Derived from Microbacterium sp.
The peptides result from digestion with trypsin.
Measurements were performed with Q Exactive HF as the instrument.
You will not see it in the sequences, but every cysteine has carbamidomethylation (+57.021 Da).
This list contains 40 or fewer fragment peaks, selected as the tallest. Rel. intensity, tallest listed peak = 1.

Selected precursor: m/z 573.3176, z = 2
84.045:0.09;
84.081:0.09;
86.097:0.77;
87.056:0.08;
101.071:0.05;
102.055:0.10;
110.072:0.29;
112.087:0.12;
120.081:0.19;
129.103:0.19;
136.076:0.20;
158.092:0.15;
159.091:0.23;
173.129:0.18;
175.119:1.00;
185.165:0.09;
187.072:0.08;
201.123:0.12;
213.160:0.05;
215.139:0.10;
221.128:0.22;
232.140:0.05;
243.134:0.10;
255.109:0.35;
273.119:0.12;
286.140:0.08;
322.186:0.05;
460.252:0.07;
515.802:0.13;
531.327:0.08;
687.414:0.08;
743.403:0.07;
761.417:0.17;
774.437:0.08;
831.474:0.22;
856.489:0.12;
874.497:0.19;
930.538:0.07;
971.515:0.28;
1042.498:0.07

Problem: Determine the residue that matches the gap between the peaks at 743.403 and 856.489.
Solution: gap=113.086; residue=leucine or isoleucine (L/I); residue mass=113.084

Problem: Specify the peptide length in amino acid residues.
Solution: The peptide is 10 residues long.

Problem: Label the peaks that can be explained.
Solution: 175.119 y(1), 460.252 y(4), 761.417 y(7), 874.497 y(8), 515.802 y(9)++, 743.403 b(7), 856.489 b(8), 971.515 b(9), 158.092 y(1)-NH3, 273.119 y(2)-NH3, 255.109 b(2)-NH3, 173.129 LS-CO internal, 201.123 LS internal, 215.139 TL internal, 286.140 GLD internal, 86.097 immonium L/I, 112.087 immonium R-NH3

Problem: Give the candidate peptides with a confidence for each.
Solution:
  DRLSTLGLDR, 0.99

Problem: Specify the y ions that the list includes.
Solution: y1, y4, y7, y8 and y9.